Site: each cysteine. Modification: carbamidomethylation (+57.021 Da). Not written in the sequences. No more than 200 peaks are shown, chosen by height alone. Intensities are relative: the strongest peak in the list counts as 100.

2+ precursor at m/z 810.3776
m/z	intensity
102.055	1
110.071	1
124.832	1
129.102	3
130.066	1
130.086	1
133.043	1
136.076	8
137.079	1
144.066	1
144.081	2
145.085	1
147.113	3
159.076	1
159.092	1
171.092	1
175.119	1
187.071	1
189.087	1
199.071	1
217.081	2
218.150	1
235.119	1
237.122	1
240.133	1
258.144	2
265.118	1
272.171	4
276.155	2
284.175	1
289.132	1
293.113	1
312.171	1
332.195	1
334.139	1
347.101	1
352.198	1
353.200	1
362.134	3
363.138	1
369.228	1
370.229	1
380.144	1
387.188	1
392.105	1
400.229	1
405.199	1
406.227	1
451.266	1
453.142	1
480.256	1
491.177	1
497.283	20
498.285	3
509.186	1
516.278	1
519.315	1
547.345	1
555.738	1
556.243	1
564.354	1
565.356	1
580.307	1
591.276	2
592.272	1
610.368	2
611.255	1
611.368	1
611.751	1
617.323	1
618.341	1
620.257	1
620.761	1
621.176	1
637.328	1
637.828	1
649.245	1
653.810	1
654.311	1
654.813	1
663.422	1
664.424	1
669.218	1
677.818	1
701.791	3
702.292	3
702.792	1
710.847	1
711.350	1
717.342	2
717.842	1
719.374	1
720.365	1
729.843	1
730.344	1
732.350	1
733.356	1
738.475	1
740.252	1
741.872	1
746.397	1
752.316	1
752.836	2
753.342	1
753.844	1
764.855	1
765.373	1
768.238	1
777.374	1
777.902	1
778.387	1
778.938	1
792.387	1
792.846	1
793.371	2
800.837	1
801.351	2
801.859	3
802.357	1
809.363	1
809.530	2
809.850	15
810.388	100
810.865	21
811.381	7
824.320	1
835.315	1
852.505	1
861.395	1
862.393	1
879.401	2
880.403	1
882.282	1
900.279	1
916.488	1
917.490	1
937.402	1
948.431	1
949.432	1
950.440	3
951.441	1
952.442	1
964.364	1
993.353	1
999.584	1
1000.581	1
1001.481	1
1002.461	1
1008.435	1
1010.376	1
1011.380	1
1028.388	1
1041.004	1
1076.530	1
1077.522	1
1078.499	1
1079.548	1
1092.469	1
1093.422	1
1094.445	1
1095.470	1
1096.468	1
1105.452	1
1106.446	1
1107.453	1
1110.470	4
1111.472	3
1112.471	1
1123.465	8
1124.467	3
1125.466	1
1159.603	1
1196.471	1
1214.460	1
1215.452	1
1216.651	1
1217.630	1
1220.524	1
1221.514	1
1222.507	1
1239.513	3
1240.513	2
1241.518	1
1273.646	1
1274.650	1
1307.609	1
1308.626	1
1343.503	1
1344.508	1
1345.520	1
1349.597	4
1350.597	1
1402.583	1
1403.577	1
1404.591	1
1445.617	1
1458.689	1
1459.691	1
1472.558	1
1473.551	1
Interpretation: DACGGCFNKIPPQR
Probability: 99%
Modified residues: only the fixed ones | Chemical formula: C67H106N22O21S2 | Calculated mass: 1618.7344 Da | Precursor error: +3.8 ppm | Intensity explained: 17% | Bonds covered: 10 of 13 | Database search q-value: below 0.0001 | Neutral mass: 1618.741 Da
Peak labels: 133.043 immonium C(cam), 159.076 a2, 175.119 y1, 187.071 b2, 347.101 b3, 400.229 y3, 480.256 y4-NH3, 497.283 y4, 498.285 y4 isotope, 580.307 y9 2+, 610.368 y5, 611.368 y5 isotope, 621.176 b6, 637.328 y11 2+, 637.828 y11 2+ isotope, 717.342 y12 2+, 717.842 y12 2+ isotope, 768.238 b7, 852.505 y7, 882.282 b8, 993.353 b9-NH3, 999.584 y8, 1000.581 y8 isotope, 1010.376 b9, 1011.380 b9 isotope, 1095.470 a10, 1096.468 a10 isotope, 1105.452 b10-H2O, 1106.446 b10-NH3, 1107.453 b10-NH3 isotope, 1123.465 b10, 1124.467 b10 isotope, 1125.466 b10 2nd isotope, 1159.603 y9, 1220.524 b11, 1273.646 y11, 1274.650 y11 isotope, 1445.617 b13
Probable co-eluting peptide: DTYECACKWEEK (2+), giving 147.113 y1, 217.081 b2, 276.155 y2, 380.144 b3, 405.199 y3, 509.186 b4, 591.276 y4, 669.218 b5, 719.374 y5, 740.252 b6, 879.401 y6, 900.279 b7, 950.440 y7, 1110.470 y8, 1214.460 b9, 1239.513 y9, 1343.503 b10, 1402.583 y10

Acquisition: Proteins were subjected to digestion with trypsin. The mass spectrometer used was Orbitrap Exploris 480, with HCD as the fragmentation method.